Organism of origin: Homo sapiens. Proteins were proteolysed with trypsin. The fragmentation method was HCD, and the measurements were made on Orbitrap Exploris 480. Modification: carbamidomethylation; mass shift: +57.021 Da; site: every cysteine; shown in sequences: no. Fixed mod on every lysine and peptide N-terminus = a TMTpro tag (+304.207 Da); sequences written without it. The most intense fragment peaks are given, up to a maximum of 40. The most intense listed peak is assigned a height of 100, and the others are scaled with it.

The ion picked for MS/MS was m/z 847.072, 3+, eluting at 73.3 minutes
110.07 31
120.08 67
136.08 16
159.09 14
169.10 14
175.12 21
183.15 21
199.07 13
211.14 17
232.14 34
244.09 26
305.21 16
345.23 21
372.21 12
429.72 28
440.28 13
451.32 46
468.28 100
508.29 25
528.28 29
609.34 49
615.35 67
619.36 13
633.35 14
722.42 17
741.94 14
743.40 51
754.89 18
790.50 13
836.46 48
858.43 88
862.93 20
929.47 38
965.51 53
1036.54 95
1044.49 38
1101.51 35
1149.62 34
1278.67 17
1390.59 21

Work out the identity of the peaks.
{"y1 +R": 175.12, "y2 +G": 232.14, "y3 +L": 345.23, "y4 +Y": 508.29, "y5 +T": 609.34, "y6 +I": 722.42, "y7 +N": 836.46, "y8 +E": 965.51, "y9 +A": 1036.54, "y10 +L": 1149.62, "y11 +E": 1278.67, "b1 +Y": 468.28, "b2 +F": 615.35, "b3 +Q": 743.40, "b4 +D": 858.43, "b5 +A": 929.47, "b6 +D": 1044.49, "b7 +G": 1101.51, "b9 +CE": 1390.59, "a1": 440.28, "int. QD": 244.09, "imm(F)": 120.08, "imm(Y)": 136.08, "cleaved tag": 305.21}

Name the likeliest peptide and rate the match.
YFQDADGCELAENITYLGR
Posterior probability: 0.99
Next best: none found

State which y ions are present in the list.
y1, y2, y3, y4, y5, y6, y7, y8, y9, y10 and y11.

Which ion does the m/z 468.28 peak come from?
The ion b1 gives the peak at m/z 468.28; it corresponds to the first residue (Y), charge 1+.

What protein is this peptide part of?
CWF19-like protein 1 (CWF19L1, Q69YN2), residues 80 to 98.

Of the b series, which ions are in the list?
b1, b2, b3, b4, b5, b6, b7 and b9.